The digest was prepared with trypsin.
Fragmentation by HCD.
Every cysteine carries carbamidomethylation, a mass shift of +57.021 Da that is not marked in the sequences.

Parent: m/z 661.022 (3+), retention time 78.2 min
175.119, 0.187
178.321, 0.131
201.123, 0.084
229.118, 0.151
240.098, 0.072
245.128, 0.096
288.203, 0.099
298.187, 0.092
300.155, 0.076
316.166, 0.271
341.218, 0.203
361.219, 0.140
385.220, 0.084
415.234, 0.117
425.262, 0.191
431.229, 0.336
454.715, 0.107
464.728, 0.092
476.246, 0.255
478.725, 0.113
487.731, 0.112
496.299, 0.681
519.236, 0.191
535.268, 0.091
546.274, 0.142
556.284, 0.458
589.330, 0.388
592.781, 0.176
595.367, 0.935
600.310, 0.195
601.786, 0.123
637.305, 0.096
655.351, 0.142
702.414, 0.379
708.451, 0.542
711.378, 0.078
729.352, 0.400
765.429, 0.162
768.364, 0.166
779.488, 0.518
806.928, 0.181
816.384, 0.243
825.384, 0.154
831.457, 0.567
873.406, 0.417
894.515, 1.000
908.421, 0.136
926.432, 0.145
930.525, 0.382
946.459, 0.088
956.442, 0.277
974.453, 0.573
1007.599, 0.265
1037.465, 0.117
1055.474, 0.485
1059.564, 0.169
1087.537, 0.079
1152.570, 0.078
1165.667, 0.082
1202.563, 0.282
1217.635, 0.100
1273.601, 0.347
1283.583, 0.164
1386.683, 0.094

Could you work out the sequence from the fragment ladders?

Precursor m/z 661.022, charge 3+, neutral mass 1980.044 Da.

y series, read from the C-terminus, beginning at water plus a proton (19.018):
y1 175.119: +156.101 = R
y2 288.203: +113.084 = L/I
y3 425.262: +137.059 = H
y4 496.299: +71.037 = A
y5 595.367: +99.068 = V
y6 708.451: +113.084 = L/I
y7 779.488: +71.037 = A
y8 894.515: +115.027 = D
y9 1007.599: +113.084 = L/I
y11 1165.667: +158.068 = a gap, perhaps A + S, or G + T
Between the last y ion and the whole peptide (MH+): 815.38 = an unassigned stretch

b series, N-terminal residue first, counted from a proton (1.007):
b ion 385.220: +384.213 = an unassigned stretch
b ion 600.310: +215.090 = a gap, perhaps N + T, or Q + S
b ion 729.352: +129.042 = E
b ion 816.384: +87.032 = S
b ion 873.406: +57.022 = G
b ion 974.453: +101.047 = T
b ion 1087.537: +113.084 = L/I
b ion 1202.563: +115.026 = D
b ion 1273.601: +71.038 = A
b ion 1386.683: +113.082 = L/I

So far the sequence reads [gap 384.213][gap 215.090]ESGTLDALVAHLR, with masses in place of the unread parts. L stands for leucine or isoleucine, which have the same mass.

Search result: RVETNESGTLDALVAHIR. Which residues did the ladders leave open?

- RVE: calculated 384.212, observed 384.213
- TN: calculated 215.091, observed 215.090
Calculated mass 1980.039 Da; observed 1980.044 Da.

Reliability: 0.99
Fragment matches:
m/z 175.119: y1
m/z 288.203: y2
m/z 425.262: y3
m/z 496.299: y4
m/z 595.367: y5
m/z 298.187: y5^2
m/z 708.451: y6
m/z 779.488: y7
m/z 894.515: y8
m/z 1007.599: y9
m/z 1165.667: y11
m/z 385.220: b3
m/z 600.310: b5
m/z 729.352: b6
m/z 816.384: b7
m/z 873.406: b8
m/z 974.453: b9
m/z 487.731: b9^2
m/z 1087.537: b10
m/z 1202.563: b11
m/z 601.786: b11^2
m/z 1273.601: b12
m/z 637.305: b12^2
m/z 1386.683: b13
m/z 956.442: b9-H2O
m/z 478.725: b9-H2O^2
m/z 535.268: b10-H2O^2
m/z 592.781: b11-H2O^2
m/z 946.459: a9
m/z 655.351: precursor-NH3^3
m/z 201.123: int. VE-CO
m/z 229.118: int. VE
m/z 300.155: int. LDA